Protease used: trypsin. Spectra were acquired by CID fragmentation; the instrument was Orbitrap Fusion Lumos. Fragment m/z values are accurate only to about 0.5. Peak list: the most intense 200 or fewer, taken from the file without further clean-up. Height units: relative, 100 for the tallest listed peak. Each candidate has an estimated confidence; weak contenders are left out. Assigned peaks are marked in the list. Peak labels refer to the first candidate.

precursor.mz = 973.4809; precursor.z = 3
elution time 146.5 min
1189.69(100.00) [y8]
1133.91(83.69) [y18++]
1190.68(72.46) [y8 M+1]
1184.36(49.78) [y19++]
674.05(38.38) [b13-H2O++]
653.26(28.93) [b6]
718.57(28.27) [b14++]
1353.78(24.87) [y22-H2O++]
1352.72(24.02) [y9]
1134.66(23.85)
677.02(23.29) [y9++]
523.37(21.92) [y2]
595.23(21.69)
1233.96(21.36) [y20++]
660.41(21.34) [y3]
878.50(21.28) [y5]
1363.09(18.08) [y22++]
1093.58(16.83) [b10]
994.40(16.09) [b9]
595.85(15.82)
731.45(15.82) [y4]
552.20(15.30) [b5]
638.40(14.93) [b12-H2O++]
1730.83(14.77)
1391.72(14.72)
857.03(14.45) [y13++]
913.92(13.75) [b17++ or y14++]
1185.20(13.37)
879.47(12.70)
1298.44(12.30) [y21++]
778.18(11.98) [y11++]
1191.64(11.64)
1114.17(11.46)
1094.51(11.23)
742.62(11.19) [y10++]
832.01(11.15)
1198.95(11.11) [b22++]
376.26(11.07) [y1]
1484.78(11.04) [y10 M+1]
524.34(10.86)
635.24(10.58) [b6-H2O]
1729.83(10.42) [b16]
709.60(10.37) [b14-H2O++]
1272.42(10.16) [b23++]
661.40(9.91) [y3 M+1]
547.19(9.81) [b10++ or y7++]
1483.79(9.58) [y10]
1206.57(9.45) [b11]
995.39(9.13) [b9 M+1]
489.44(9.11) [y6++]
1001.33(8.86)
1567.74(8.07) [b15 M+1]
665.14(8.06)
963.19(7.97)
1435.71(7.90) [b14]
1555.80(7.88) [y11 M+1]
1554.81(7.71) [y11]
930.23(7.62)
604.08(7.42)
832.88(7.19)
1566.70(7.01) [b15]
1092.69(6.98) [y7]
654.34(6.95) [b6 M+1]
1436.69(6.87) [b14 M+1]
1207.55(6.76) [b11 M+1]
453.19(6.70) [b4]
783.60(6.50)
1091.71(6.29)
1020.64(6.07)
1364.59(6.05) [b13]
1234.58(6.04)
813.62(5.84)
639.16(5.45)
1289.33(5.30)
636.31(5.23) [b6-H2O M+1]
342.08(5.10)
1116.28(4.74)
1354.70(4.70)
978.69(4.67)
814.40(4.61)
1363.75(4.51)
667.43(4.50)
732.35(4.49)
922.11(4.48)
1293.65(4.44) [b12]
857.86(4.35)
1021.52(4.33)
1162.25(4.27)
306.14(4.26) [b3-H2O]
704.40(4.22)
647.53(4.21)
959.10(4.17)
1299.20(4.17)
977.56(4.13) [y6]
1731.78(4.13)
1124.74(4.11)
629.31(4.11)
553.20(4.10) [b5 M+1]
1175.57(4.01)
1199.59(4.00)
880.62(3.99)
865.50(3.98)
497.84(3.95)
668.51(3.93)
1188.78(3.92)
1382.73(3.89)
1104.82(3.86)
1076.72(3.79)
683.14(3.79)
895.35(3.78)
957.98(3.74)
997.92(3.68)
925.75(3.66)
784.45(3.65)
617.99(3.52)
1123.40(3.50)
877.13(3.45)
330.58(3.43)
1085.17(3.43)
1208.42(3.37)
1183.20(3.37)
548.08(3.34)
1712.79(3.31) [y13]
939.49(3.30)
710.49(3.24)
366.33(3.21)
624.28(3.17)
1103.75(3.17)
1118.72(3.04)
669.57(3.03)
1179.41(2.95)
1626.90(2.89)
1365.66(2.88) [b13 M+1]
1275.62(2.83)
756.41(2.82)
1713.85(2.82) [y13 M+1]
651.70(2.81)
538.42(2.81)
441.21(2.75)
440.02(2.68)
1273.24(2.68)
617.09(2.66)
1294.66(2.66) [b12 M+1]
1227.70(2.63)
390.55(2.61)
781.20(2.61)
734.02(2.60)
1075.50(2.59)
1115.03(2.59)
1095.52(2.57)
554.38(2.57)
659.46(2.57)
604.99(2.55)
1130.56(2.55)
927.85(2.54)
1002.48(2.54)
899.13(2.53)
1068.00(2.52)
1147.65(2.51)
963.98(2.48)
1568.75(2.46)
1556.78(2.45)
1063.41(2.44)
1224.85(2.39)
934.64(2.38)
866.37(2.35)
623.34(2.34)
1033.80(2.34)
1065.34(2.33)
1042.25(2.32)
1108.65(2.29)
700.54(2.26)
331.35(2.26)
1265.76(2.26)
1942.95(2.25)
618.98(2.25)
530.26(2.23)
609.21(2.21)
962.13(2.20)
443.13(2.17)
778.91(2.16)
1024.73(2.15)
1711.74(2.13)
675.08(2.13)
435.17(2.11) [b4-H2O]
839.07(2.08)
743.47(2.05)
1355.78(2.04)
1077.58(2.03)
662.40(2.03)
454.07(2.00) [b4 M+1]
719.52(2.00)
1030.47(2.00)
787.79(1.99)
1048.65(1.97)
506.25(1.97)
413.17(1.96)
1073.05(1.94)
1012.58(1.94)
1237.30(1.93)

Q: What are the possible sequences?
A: HGEEVTPEDVLSAAMYPDVFAHFK(tmt) (99%)

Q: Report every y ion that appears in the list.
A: y1, y2, y3, y4, y5, y6, y7, y8, y9, y10, y11, y13, y18, y19, y20, y21 and y22.

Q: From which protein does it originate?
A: Pyruvate carboxylase, mitochondrial (PC, P11498), residues 998 to 1021.